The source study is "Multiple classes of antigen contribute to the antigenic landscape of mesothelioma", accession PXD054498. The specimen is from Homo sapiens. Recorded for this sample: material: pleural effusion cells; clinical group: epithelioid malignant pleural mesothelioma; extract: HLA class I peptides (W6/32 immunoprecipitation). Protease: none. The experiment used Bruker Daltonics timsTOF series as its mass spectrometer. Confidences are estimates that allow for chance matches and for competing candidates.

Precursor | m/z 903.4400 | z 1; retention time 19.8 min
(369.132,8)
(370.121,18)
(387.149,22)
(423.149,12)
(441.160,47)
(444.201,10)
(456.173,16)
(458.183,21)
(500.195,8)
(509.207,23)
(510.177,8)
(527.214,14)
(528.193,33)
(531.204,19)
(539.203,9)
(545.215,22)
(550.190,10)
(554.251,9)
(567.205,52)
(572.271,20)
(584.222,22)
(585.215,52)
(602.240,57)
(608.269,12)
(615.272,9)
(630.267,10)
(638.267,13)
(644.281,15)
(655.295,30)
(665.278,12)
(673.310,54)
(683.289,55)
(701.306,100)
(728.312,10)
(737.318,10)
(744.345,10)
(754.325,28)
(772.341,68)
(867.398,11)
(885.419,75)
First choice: QEEASGVAL 0.99
Chemical formula: C37H62N10O16
Share of listed intensity explained: 66%
Protein: Delta(3,5)-Delta(2,4)-dienoyl-CoA isomerase, mitochondrial (ECH1, Q13011)
Residues: 39-47
Measured neutral mass: 902.433 Da
Order not shown by the fragments: Q1-E3
Annotation:
(369.132,8) = ?
(370.121,18) = ?
(387.149,22) = b3
(423.149,12) = ?
(441.160,47) = b4-NH3
(444.201,10) = ?
(456.173,16) = ?
(458.183,21) = b4
(500.195,8) = ?
(509.207,23) = ?
(510.177,8) = ?
(527.214,14) = b5-H2O
(528.193,33) = b5-NH3
(531.204,19) = ?
(539.203,9) = ?
(545.215,22) = b5
(550.190,10) = ?
(554.251,9) = ?
(567.205,52) = ?
(572.271,20) = ?
(584.222,22) = b6-H2O
(585.215,52) = b6-NH3
(602.240,57) = b6
(608.269,12) = ?
(615.272,9) = ?
(630.267,10) = ?
(638.267,13) = ?
(644.281,15) = ?
(655.295,30) = ?
(665.278,12) = ?
(673.310,54) = a7
(683.289,55) = b7-H2O
(701.306,100) = b7
(728.312,10) = ?
(737.318,10) = ?
(744.345,10) = a8
(754.325,28) = b8-H2O
(772.341,68) = b8
(867.398,11) = ?
(885.419,75) = parent-H2O